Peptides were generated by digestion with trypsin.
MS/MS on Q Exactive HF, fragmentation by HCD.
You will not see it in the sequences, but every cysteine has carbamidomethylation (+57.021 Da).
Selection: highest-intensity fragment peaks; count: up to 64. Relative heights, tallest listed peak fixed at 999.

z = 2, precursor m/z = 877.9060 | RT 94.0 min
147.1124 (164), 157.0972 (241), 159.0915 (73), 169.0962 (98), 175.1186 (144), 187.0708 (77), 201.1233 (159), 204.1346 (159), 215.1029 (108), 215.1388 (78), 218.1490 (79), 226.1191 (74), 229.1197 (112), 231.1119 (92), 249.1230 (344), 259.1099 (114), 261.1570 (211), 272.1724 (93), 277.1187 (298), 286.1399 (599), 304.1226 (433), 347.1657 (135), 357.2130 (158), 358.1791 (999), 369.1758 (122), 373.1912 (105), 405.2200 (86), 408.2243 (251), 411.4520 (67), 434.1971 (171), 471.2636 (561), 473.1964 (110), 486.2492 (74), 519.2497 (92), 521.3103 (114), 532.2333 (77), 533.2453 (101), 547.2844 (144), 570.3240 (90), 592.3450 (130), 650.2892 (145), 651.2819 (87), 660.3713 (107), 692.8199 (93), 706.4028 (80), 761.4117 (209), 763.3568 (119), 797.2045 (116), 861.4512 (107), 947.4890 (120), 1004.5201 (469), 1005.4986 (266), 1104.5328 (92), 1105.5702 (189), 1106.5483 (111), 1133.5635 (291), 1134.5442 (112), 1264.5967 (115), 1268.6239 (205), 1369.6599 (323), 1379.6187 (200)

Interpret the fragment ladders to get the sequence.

Precursor m/z = 877.9060, charge = 2+, neutral mass = 1753.797 Da.

y-ion ladder, read starting at the C-terminus, from H2O plus a proton (19.018):
y1 175.1186: +156.1008 = R
y3 347.1657: +172.0471 = maybe D + G; order not shown
y4 434.1971: +87.0314 = S
y5 547.2844: +113.0873 = L/I
y6 660.3713: +113.0869 = L/I
y7 761.4117: +101.0404 = T
y8 947.4890: +186.0773 = W
y9 1004.5201: +57.0311 = G
y10 1133.5635: +129.0434 = E
y11 1264.5967: +131.0332 = M
y12 1379.6187: +115.0220 = D
From the last y ion to the intact peptide (MH+): 375.19 = a gap (residues unknown)

That gives [375.19 Da]DMEGWTLLS[172.0471 Da]R; these steps do not settle the rest. Leu and Ile weigh the same, so both are written L.

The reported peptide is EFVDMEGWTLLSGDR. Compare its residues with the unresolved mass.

EFV weighs 375.179, for the gap of 375.19.
GD weighs 172.048, for the gap of 172.0471.
The peptide's calculated mass is 1753.798 Da.

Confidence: 99%
Peak annotations:
b3-H2O	358.18
y9	1004.52
a2	249.12
b2	277.12
y10	1133.56
y7	761.41
y12	1379.62
y4	434.20
y1	175.12
y5	547.28
y3	347.17
y8	947.49
y11	1264.60
b2-H2O	259.11
b4-H2O	473.20
y6	660.37
immonium W	159.09